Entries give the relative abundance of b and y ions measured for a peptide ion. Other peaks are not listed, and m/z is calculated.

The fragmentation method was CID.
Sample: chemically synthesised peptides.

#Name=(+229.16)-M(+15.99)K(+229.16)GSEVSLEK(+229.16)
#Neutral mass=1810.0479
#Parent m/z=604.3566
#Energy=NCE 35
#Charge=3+
m/z & RelativeIntensity & Ion \\
188.64 & 2 & y1^2 \\
309.70 & 2 & y3^2 \\
367.74 & 2 & b2^2 \\
376.28 & 58 & y1 \\
377.21 & 10 & b1 \\
396.25 & 2 & b3^2 \\
439.76 & 7 & b4^2 \\
504.28 & 91 & b5^2 \\
505.32 & 55 & y2 \\
539.30 & 1 & y8^2 \\
553.82 & 100 & b6^2 \\
597.33 & 28 & b7^2 \\
618.40 & 30 & y3 \\
653.88 & 28 & b8^2 \\
705.43 & 82 & y4 \\
717.93 & 63 & y9^2 \\
734.46 & 1 & b2 \\
791.48 & 25 & b3 \\
804.50 & 48 & y5 \\
933.55 & 10 & y6 \\
1007.56 & 1 & b5 \\
1020.58 & 3 & y7 \\
1077.60 & 7 & y8 \\
1106.63 & 1 & b6 \\
1306.74 & 1 & b8 \\
1435.79 & 1 & b9 \\

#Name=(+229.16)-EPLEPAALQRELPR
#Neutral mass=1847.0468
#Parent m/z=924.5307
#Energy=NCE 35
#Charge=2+
m/z & RelativeIntensity & Ion \\
272.17 & 2 & y2 \\
359.21 & 10 & b1 \\
385.26 & 7 & y3 \\
456.27 & 2 & b2 \\
514.30 & 2 & y4 \\
569.35 & 12 & b3 \\
575.84 & 17 & y10^2 \\
640.36 & 1 & y11^2 \\
667.89 & 2 & b10^2 \\
670.40 & 5 & y5 \\
696.90 & 3 & y12^2 \\
698.39 & 35 & b4 \\
732.41 & 1 & b11^2 \\
745.43 & 100 & y13^2 \\
788.95 & 5 & b12^2 \\
798.46 & 2 & y6 \\
837.47 & 7 & b13^2 \\
866.48 & 4 & b6 \\
911.54 & 2 & y7 \\
937.52 & 1 & b7 \\
1050.60 & 2 & b8 \\
1150.67 & 34 & y10 \\
1178.66 & 1 & b9 \\
1279.71 & 1 & y11 \\
1334.76 & 5 & b10 \\
1463.81 & 12 & b11 \\
1489.85 & 8 & y13 \\
1576.89 & 6 & b12 \\
1673.94 & 3 & b13 \\

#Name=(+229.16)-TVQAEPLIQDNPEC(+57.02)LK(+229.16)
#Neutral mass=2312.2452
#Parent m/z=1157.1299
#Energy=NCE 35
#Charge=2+
m/z & RelativeIntensity & Ion \\
331.22 & 3 & b1 \\
376.28 & 9 & y1 \\
430.29 & 12 & b2 \\
489.36 & 5 & y2 \\
558.34 & 34 & b3 \\
629.38 & 28 & b4 \\
649.39 & 15 & y3 \\
729.89 & 1 & y10^2 \\
758.42 & 100 & b5 \\
778.43 & 8 & y4 \\
855.48 & 6 & b6 \\
875.49 & 45 & y5 \\
968.56 & 24 & b7 \\
989.53 & 86 & y6 \\
992.02 & 2 & y15^2 \\
1081.65 & 37 & b8 \\
1104.56 & 23 & y7 \\
1209.70 & 10 & b9 \\
1232.61 & 29 & y8 \\
1324.73 & 51 & b10 \\
1345.70 & 15 & y9 \\
1438.77 & 19 & b11 \\
1458.78 & 2 & y10 \\
1555.84 & 93 & y11 \\
1664.87 & 6 & b13 \\
1684.88 & 10 & y12 \\
1755.91 & 11 & y13 \\
1824.90 & 3 & b14 \\
1883.97 & 4 & y14 \\
1937.98 & 5 & b15 \\
1983.04 & 3 & y15 \\

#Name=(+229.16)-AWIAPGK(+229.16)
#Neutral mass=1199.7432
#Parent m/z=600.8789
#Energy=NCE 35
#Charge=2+
m/z & RelativeIntensity & Ion \\
301.21 & 26 & b1 \\
376.28 & 17 & y1 \\
433.30 & 9 & y2 \\
487.29 & 78 & b2 \\
530.35 & 100 & y3 \\
671.41 & 61 & b4 \\
714.47 & 27 & y5 \\
768.46 & 2 & b5 \\
825.48 & 5 & b6 \\
900.55 & 24 & y6 \\

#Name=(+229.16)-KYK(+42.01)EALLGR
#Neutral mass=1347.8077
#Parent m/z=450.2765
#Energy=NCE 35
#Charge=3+
m/z & RelativeIntensity & Ion \\
175.12 & 5 & y1 \\
232.14 & 21 & y2 \\
265.18 & 1 & y5^2 \\
329.70 & 6 & y6^2 \\
345.22 & 24 & y3 \\
346.22 & 100 & b3^2 \\
410.74 & 50 & b4^2 \\
414.75 & 25 & y7^2 \\
446.26 & 4 & b5^2 \\
458.31 & 25 & y4 \\
502.80 & 47 & b6^2 \\
521.33 & 21 & b2 \\
529.35 & 28 & y5 \\
559.34 & 41 & b7^2 \\
587.86 & 4 & b8^2 \\
658.39 & 39 & y6 \\
691.43 & 5 & b3 \\
828.49 & 1 & y7 \\

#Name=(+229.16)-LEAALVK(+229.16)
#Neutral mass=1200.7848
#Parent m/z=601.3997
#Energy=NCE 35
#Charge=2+
m/z & RelativeIntensity & Ion \\
343.25 & 42 & b1 \\
376.28 & 89 & y1 \\
472.30 & 100 & b2 \\
475.34 & 69 & y2 \\
543.33 & 59 & b3 \\
588.43 & 49 & y3 \\
614.37 & 58 & b4 \\
659.47 & 55 & y4 \\
727.46 & 76 & b5 \\
730.50 & 88 & y5 \\
826.52 & 67 & b6 \\
859.55 & 88 & y6 \\

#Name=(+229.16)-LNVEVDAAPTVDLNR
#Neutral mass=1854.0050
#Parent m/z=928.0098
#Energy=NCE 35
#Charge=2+
m/z & RelativeIntensity & Ion \\
343.25 & 13 & b1 \\
402.25 & 22 & y3 \\
407.72 & 2 & y7^2 \\
443.24 & 3 & y8^2 \\
457.30 & 16 & b2 \\
517.27 & 7 & y4 \\
536.28 & 5 & y10^2 \\
556.37 & 16 & b3 \\
616.34 & 3 & y5 \\
650.33 & 1 & y12^2 \\
685.41 & 36 & b4 \\
699.86 & 4 & y13^2 \\
717.39 & 1 & y6 \\
756.89 & 7 & y14^2 \\
784.48 & 22 & b5 \\
814.44 & 31 & y7 \\
885.48 & 21 & y8 \\
899.50 & 100 & b6 \\
956.52 & 75 & y9 \\
970.54 & 18 & b7 \\
1041.58 & 43 & b8 \\
1071.54 & 23 & y10 \\
1138.63 & 2 & b9 \\
1170.61 & 26 & y11 \\
1299.65 & 12 & y12 \\
1338.75 & 4 & b11 \\
1398.72 & 4 & y13 \\
1453.77 & 24 & b12 \\
1512.77 & 13 & y14 \\
1680.90 & 6 & b14 \\

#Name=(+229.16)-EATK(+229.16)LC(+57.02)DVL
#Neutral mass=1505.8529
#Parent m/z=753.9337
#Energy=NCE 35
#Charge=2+
m/z & RelativeIntensity & Ion \\
359.21 & 2 & b1 \\
430.25 & 2 & b2 \\
444.78 & 3 & b4^2 \\
501.32 & 3 & b5^2 \\
581.34 & 3 & b6^2 \\
638.85 & 100 & b7^2 \\
688.39 & 16 & b8^2 \\
976.57 & 1 & y6 \\
1077.62 & 1 & y7 \\
1148.65 & 3 & y8 \\

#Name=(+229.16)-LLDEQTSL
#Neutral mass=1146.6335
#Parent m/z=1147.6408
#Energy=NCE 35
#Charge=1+
m/z & RelativeIntensity & Ion \\
343.25 & 8 & b1 \\
456.34 & 17 & b2 \\
571.37 & 100 & b3 \\
700.41 & 50 & b4 \\
805.39 & 2 & y7 \\
828.47 & 71 & b5 \\
929.51 & 61 & b6 \\
1016.55 & 51 & b7 \\

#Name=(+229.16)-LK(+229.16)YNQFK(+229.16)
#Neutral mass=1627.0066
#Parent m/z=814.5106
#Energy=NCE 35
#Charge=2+
m/z & RelativeIntensity & Ion \\
343.25 & 19 & b1 \\
376.28 & 72 & y1 \\
489.31 & 5 & b4^2 \\
523.34 & 67 & y2 \\
553.34 & 27 & b5^2 \\
626.88 & 28 & b6^2 \\
643.39 & 88 & y6^2 \\
651.40 & 36 & y3 \\
700.51 & 100 & b2 \\
765.45 & 62 & y4 \\
863.58 & 38 & b3 \\
928.51 & 99 & y5 \\
977.62 & 48 & b4 \\
1105.68 & 64 & b5 \\
1252.75 & 81 & b6 \\
1285.77 & 65 & y6 \\